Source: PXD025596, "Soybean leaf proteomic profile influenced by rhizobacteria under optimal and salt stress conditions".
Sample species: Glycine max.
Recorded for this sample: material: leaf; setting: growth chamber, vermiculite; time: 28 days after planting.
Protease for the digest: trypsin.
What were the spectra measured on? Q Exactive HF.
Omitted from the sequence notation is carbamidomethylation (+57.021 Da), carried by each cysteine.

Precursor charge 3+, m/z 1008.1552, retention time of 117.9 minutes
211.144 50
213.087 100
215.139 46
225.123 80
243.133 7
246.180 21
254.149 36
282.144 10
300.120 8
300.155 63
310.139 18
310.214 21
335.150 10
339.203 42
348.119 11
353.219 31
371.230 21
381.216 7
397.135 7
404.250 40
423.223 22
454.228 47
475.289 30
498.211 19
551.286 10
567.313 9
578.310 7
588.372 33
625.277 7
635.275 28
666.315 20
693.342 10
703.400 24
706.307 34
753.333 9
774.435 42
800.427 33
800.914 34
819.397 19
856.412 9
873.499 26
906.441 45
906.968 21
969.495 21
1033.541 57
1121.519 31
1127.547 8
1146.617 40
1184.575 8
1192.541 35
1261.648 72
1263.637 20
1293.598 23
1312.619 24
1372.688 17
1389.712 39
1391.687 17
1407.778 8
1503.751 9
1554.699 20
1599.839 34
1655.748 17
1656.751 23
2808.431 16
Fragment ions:
mz,ion
215.139,a2
225.123,b2-H2O
243.133,b2
254.149,internal-GVP
282.144,b3-H2O
300.155,b3
310.214,internal-VPI
335.150,y2
381.216,b4-H2O
498.211,y3
578.310,internal-PIVMH
635.275,y4
693.342,internal-PIVMHD
706.307,y5
819.397,y6
906.441,y7
906.968,b17-H2O 2+
1121.519,y9
1192.541,y10
1293.598,y11
1312.619,y23 2+
1554.699,y14
1655.748,y15
1656.751,y15 isotope
Rank 1: ELGVPIVMHDYLTGGFTANTSLAHYCR - near certain
Calculated monoisotopic mass: 3021.4477 Da
Share of listed intensity explained: 37%
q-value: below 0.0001
Taxon: Glycine max
Observed mass: 3021.444 Da
Residues whose order the peaks leave open: E1-L2, P5-L12, G14-F16, N19-T20, C26-R27